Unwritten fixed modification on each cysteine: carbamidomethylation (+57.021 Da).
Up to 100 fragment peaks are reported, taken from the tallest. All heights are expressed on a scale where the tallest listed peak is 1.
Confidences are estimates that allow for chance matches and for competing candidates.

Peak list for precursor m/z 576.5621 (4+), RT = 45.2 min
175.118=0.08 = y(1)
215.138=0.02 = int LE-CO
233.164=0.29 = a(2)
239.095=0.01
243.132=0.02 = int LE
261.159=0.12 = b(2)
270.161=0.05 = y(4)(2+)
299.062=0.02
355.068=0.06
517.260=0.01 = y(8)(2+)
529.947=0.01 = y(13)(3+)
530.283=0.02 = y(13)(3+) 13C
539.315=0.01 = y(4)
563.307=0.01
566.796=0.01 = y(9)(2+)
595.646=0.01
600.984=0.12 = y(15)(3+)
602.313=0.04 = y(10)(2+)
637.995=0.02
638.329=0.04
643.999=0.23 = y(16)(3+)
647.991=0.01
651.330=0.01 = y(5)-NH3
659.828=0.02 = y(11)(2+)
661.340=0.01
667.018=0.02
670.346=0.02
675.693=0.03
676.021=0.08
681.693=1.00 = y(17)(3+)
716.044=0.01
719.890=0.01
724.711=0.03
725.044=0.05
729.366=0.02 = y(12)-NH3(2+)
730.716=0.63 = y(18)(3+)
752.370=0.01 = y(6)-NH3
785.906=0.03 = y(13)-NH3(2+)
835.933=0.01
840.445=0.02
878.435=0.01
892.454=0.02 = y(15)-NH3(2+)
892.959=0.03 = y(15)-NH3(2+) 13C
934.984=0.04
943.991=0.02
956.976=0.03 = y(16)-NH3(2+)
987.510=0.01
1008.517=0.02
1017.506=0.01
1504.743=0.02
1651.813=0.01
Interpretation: IFLENVIRDAVTYTEHARR - 99%
Modifications: none
Theoretical neutral mass: 2302.2182 Da
Bond coverage: 11 of 18
Observed mass: 2302.219 Da
Order taken from the database: N5-V6, I7-R8, T12-E15, H16-R18

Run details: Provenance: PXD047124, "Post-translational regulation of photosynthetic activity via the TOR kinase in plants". The sample is from Nicotiana benthamiana. Experimental condition: material: leaf; treatment: vehicle (DMSO). Proteolysis: trypsin. The peptide ions were fragmented by HCD; the mass spectrometer was Q Exactive.